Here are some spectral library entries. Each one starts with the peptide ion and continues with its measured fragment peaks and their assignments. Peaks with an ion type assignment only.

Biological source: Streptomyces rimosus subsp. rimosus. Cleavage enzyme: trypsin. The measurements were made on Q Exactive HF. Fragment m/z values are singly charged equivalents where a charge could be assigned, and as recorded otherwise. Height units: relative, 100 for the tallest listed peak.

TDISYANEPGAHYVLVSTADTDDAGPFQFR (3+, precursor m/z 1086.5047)
399.19 = 22% b4-H2O
625.31 = 19% internal-PGAHYV
694.37 = 26% y5
751.39 = 53% y6
822.43 = 70% y7
937.45 = 43% y8
1052.49 = 43% y9
1153.53 = 54% y10
1268.56 = 67% y11
1339.61 = 56% y12
1440.64 = 35% y13
1527.68 = 100% y14
1626.74 = 30% y15
1631.78 = 16% b15
1739.83 = 39% y16
1838.89 = 22% y17
2364.13 = 39% y22
2841.31 = 14% y26
2928.35 = 26% y27
Estimated probability: 99%